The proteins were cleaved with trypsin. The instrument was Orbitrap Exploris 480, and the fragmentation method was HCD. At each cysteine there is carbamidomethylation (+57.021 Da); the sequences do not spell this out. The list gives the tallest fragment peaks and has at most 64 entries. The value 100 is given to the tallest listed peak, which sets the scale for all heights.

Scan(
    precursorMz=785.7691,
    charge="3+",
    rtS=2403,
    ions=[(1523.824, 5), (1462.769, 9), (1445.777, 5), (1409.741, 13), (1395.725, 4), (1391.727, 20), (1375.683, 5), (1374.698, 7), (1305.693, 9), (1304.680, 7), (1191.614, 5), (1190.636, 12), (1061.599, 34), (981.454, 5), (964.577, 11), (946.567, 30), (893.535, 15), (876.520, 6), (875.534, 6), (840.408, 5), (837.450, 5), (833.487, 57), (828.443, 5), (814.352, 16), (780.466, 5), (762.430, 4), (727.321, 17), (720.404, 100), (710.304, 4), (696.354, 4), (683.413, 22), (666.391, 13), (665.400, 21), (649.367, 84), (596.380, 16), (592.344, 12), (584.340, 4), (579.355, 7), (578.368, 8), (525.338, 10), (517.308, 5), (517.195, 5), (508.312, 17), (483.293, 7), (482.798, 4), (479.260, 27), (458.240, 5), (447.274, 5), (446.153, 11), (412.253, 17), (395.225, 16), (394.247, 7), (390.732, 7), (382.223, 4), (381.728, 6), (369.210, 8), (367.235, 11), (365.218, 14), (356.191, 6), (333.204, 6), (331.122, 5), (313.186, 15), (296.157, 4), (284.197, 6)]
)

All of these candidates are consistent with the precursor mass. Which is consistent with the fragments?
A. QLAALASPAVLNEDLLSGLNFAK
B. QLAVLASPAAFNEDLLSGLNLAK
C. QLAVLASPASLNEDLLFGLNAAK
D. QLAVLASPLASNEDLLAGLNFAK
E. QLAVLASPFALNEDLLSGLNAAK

D.

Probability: 0.99
Assignments: 365.218 (y_3+) | 479.260 (y_4+) | 592.344 (y_5+) | 649.367 (y_6+) | 720.404 (y_7+) | 833.487 (y_8+) | 946.567 (y_9+) | 1061.599 (y_10+) | 1190.636 (y_11+) | 1304.680 (y_12+) | 1391.727 (y_13+) | 696.354 (y_13++) | 1462.769 (y_14+) | 313.186 (b_3+) | 412.253 (b_4+) | 525.338 (b_5+) | 596.380 (b_6+) | 683.413 (b_7+) | 780.466 (b_8+) | 893.535 (b_9+) | 964.577 (b_10+) | 1409.741 (b_14+) | 1374.698 (y_13-NH3+) | 828.443 (y_16-NH3++) | 296.157 (b_3-NH3+) | 394.247 (b_4-H2O+) | 395.225 (b_4-NH3+) | 508.312 (b_5-NH3+) | 578.368 (b_6-H2O+) | 579.355 (b_6-NH3+) | 665.400 (b_7-H2O+) | 666.391 (b_7-NH3+) | 875.534 (b_9-H2O+) | 876.520 (b_9-NH3+) | 284.197 (LAV internal) | 331.122 (SNE internal) | 356.191 (AGLN internal) | 369.210 (LASP internal) | 446.153 (SNED internal) | 1305.693 (y_12+ isotope)